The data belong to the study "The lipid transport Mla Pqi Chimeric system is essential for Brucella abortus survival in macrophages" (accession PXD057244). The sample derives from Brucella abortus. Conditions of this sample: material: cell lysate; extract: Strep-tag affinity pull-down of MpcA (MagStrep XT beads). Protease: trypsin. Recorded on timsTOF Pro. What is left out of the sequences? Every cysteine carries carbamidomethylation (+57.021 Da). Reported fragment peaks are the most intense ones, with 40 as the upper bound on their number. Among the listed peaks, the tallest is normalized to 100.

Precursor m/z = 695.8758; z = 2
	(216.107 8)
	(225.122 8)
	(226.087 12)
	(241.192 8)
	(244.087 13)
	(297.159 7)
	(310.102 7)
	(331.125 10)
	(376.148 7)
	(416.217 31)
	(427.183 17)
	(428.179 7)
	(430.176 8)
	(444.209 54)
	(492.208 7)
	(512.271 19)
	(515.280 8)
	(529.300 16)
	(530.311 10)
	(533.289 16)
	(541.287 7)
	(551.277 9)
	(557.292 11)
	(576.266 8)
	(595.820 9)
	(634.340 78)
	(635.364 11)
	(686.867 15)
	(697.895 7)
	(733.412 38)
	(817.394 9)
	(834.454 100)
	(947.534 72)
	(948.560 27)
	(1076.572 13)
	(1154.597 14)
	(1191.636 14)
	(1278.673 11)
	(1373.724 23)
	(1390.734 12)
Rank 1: LSNELTVTGDTLK, probability 0.99
Mods: none | Elemental formula: C59H103N15O23 | Precursor error: +1.4 ppm | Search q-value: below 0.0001 | Source protein: M23ase beta-sheet core domain-containing protein (BruAb1_1817, Q57B52) | Protein's organism: Brucella abortus
Fragment ions:
b3-H2O+ 297.159
SNE internal 331.125
b4-NH3+ 427.183
b4+ 444.209
y5-H2O+ 515.280
a5+ 529.300
y5+ 533.289
b5+ 557.292
y11++ 595.820
y6+ 634.340
prec-H2O++ 686.867
y7+ 733.412
y8+ 834.454
y9+ 947.534
y10+ 1076.572
prec+ 1390.734